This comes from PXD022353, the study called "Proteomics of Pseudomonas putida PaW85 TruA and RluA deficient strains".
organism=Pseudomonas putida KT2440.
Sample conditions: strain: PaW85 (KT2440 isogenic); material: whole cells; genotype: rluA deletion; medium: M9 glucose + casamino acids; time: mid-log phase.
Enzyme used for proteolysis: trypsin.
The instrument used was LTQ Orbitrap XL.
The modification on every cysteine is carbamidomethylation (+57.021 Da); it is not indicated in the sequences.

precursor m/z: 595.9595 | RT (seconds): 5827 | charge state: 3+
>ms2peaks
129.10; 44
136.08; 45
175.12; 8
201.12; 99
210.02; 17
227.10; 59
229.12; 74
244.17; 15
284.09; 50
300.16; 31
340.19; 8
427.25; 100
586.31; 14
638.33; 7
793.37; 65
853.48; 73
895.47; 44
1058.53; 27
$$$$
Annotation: 244.17 y_2 +PK, 638.33 y_5 +EQH, 895.47 y_8 +GTV, 1058.53 y_9 +Y, 229.12 b_2 +VE, 300.16 b_3 +A, 129.10 y_1-H2O, 201.12 a_2, 136.08 Imm-Y
Putative peptide: VEADLAEYGTVEQHPK
Certainty: fairly confident, 90%
Close rivals: none
Mods: none; Formula: C78H120N20O28; Calculated mass: 1784.8581 Da; Bond coverage: 6 of 15; From protein: Translation initiation factor IF-3 (infC, Q88K26); Location: 152-167; Organism: Pseudomonas putida; Observed mass: 1784.857 Da; Residues whose order the peaks leave open: V1-E2, D4-E7, G9-V11, E12-H14, P15-K16